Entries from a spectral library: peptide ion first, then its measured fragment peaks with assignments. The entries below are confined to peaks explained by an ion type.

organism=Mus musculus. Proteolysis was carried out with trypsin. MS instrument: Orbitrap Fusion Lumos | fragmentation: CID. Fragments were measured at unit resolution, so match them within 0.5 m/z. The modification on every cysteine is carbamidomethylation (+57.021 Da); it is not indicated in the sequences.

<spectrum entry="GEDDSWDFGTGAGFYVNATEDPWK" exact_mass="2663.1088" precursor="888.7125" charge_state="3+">
<MZ>430.20 545.27 672.25 690.24 691.23 775.35 777.85 794.46 803.44 805.35 828.47 843.86 846.33 847.23 848.12 852.98 856.66 921.61 930.59 934.38 945.54 952.30 953.29 960.43 961.44 1042.54 1051.53 1059.57 1060.62 1110.31 1222.54 1239.48 1442.63</MZ>
<height>33 57 35 46 24 68 50 21 33 60 23 29 52 22 31 41 65 22 57 25 76 63 30 100 58 26 21 41 50 24 21 23 22</height>
<ion>"y3" "y4" "b6-H2O" "b6" "b6 13C" "y6" "y14++" "b15-H2O++" "b15++" "b7" "y15++ or y7-H2O" "b16-H2O++" "y7" "y7 13C" "y16-H2O++" "b16++" "y16++" "y17-H2O++" "y17++" "b8-H2O" "b18++" "b8" "b8 13C" "y8" "y8 13C" "y9-NH3" "b20-H2O++" "y9" "b20++" "b10" "y10" "y22++" "b14"</ion>
</spectrum>
P(correct): 99%